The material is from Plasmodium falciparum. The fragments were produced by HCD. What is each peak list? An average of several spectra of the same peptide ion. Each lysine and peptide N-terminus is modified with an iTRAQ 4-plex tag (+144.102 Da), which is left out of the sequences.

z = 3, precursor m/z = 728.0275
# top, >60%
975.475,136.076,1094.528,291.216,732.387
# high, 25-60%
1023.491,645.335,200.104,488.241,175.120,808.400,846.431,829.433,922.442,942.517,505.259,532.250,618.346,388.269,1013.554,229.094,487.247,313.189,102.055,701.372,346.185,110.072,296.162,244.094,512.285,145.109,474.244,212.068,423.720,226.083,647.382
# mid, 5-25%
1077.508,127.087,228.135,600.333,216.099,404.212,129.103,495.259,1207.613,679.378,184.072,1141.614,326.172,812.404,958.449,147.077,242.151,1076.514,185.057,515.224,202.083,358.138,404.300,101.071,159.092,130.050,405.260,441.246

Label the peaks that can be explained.
- y1, 175.12
- y4, 532.25
- y5, 645.34
- y6, 808.40
- y7, 922.44
- y8, 1023.49
- y9, 1094.53
- y10, 1207.61
- b2, 404.21
- b3, 505.26
- b4, 618.35
- b5, 732.39
- b6, 846.43
- b7, 975.48
- y4-NH3, 515.22
- y9-H2O, 1076.51
- y9-NH3, 1077.51
- b3-H2O, 487.25
- b4-H2O, 600.33
- b7-NH3, 958.45
- internal TN, 216.10
- internal NE-H2O, 226.08
- internal LN, 228.14
- internal NN, 229.09
- internal NE, 244.09
- internal NNE, 358.14
- imm(Q), 101.07
- imm(E), 102.06
- imm(Y), 136.08
- whole tag, 145.11

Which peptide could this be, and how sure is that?
MQTLNNEIATNYLNNER
Probability: 99%

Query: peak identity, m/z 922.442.
For m/z 922.442, the assignment is y7: the last 7 residues (NYLNNER), charge 1+.